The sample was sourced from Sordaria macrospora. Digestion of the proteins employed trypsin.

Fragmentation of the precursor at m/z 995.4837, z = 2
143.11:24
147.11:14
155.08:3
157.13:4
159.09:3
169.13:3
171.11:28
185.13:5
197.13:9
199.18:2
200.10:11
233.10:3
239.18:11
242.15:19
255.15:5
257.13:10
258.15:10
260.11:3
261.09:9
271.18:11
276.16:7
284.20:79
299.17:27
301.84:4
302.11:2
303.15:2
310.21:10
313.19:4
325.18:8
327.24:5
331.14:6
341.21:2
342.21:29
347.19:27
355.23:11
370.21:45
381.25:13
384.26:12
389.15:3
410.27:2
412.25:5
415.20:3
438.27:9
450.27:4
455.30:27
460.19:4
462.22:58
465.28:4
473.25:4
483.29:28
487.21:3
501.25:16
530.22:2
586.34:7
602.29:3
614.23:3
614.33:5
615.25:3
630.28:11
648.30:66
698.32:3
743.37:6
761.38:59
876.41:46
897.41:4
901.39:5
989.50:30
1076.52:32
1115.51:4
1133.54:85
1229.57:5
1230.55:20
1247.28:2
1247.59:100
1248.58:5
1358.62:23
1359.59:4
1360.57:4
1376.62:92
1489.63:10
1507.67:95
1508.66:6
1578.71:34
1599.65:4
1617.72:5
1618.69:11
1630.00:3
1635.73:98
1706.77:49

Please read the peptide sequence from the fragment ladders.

Precursor m/z = 995.4837, charge = 2+, neutral mass = 1988.953 Da.

y ladder, starting at 19.018 for water plus a proton, read from the C-terminus:
y1 147.11: +128.09 = K
y2 276.16: +129.05 = E
y3 347.19: +71.03 = A
y4 462.22: +115.03 = D
y5 648.30: +186.08 = W
y6 761.38: +113.08 = L/I
y7 876.41: +115.03 = D
y8 989.50: +113.09 = L/I
y9 1076.52: +87.02 = S
y10 1133.54: +57.02 = G
y11 1247.59: +114.05 = N
y12 1376.62: +129.03 = E
y13 1507.67: +131.05 = M
y14 1578.71: +71.04 = A
y15 1635.73: +57.02 = G
y16 1706.77: +71.04 = A
Taking the last y ion from MH+ leaves 283.19 = a gap, not read here

b fragments, read from the N-terminus, starting with one proton (1.007):
b2 171.11: +170.10 = a gap that could be A + V, or G + L/I
b3 284.20: +113.09 = L/I
b4 355.23: +71.03 = A
b5 412.25: +57.02 = G
b6 483.29: +71.04 = A
b7 614.33: +131.04 = M
b8 743.37: +129.04 = E

Reading, N- to C-terminus: <gap 170.10>LAGAMENGSLDLWDAEK (unresolved stretches are given as masses). Read L as L or I.

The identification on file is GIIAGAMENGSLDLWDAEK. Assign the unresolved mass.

Gap 170.10 -> GI (170.106)
Whole peptide: calculated 1988.951 Da, measured 1988.953.

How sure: 99%
Marked peaks:
y1: 147.11
y2: 276.16
y3: 347.19
y4: 462.22
y5: 648.30
y6: 761.38
y7: 876.41
y8: 989.50
y9: 1076.52
y10: 1133.54
y11: 1247.59
y12: 1376.62
y13: 1507.67
y14: 1578.71
y15: 1635.73
y16: 1706.77
b2: 171.11
b3: 284.20
b4: 355.23
b5: 412.25
b6: 483.29
b7: 614.33
b8: 743.37
y2-H2O: 258.15
y5-H2O: 630.28
y12-H2O: 1358.62
y15-H2O: 1617.72
y15-NH3: 1618.69
b6-H2O: 465.28
b10-NH3: 897.41
a4: 327.24
a5: 384.26
a6: 455.30
a7: 586.34
int(IA-CO): 157.13
int(IA): 185.13
int(AGA): 200.10
int(ME-CO): 233.10
int(IAG): 242.15
int(GAM): 260.11
int(ME): 261.09
int(WD): 302.11
int(IAGA): 313.19
int(AGAM): 331.14
int(GAME): 389.15
int(DLWD): 530.22
imm(W): 159.09